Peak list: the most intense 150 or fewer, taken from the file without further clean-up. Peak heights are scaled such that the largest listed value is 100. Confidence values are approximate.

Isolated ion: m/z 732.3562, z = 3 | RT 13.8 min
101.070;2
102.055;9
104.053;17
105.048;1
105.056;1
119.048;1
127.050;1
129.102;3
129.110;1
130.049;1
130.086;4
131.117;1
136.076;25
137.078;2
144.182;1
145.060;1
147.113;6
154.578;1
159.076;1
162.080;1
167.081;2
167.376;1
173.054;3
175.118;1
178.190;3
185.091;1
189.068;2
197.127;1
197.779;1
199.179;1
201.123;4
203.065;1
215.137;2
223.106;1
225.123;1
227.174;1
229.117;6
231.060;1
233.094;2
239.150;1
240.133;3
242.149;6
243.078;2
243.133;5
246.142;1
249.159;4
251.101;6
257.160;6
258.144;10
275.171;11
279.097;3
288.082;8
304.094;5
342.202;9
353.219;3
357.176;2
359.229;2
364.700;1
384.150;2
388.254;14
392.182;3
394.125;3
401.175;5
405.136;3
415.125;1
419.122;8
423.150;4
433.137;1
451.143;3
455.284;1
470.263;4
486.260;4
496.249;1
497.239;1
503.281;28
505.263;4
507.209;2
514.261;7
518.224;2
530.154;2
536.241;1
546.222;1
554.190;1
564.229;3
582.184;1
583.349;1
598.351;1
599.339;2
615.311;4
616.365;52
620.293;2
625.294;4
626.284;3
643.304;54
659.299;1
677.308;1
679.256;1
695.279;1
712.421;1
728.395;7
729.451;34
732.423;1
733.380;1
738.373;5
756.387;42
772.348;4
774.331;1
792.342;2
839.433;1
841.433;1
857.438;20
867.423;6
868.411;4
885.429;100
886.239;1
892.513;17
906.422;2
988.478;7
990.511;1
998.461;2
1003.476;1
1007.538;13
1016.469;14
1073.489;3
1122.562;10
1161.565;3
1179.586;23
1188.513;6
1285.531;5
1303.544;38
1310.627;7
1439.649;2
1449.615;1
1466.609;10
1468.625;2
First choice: ERDLELEMGDDYILDLQK
Match confidence: 0.99
Modifications: none | Calculated monoisotopic mass: 2194.0464 Da | Precursor error: +0.2 ppm | Matched intensity: 90% | Residues the ladder does not order: E1-D3
Marked peaks: 147.113: y1, 275.171: y2, 388.254: y3, 503.281: y4, 616.365: y5, 729.451: y6, 892.513: y7, 1007.538: y8, 1122.562: y9, 1179.586: y10, 1310.627: y11, 401.175: b3, 514.261: b4, 643.304: b5, 756.387: b6, 885.429: b7, 1016.469: b8, 1073.489: b9, 1188.513: b10, 1303.544: b11, 1466.609: b12, 129.102: y1-H2O, 130.086: y1-NH3, 257.160: y2-H2O, 258.144: y2-NH3, 486.260: y4-NH3, 598.351: y5-H2O, 599.339: y5-NH3, 712.421: y6-NH3, 990.511: y8-NH3, 1161.565: y10-H2O, 384.150: b3-NH3, 496.249: b4-H2O, 497.239: b4-NH3, 625.294: b5-H2O, 738.373: b6-H2O, 867.423: b7-H2O, 868.411: b7-NH3, 998.461: b8-H2O, 1285.531: b11-H2O, 102.055: a1, 615.311: a5, 728.395: a6, 857.438: a7, 988.478: a8, 145.060: int. GD-CO, 173.054: int. GD, 189.068: int. MG, 199.179: int. IL-CO, 201.123: int. DL-CO, 203.065: int. DD-CO, 215.137: int. LE-CO, 225.123: int. LE-H2O, 227.174: int. IL, 229.117: int. DL, 231.060: int. DD, 242.149: int. LQ, 243.133: int. LE, 251.101: int. DY-CO, 279.097: int. DY, 288.082: int. GDD, 304.094: int. MGD, 342.202: int. ILD, 357.176: int. DLQ, 392.182: int. DYI, 394.125: int. DDY, 419.122: int. MGDD, 433.137: int. EMGD, 451.143: int. GDDY, 455.284: int. ILDL, 470.263: int. LDLQ, 505.263: int. DYIL, 507.209: int. DDYI, 101.070: Q immonium, 104.053: M immonium, 136.076: Y immonium, 105.056: M immonium 13C, 137.078: Y immonium 13C

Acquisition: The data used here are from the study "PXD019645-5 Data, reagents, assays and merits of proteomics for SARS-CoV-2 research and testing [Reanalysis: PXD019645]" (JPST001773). Digestion enzyme: trypsin. Instrument | Orbitrap Fusion Lumos.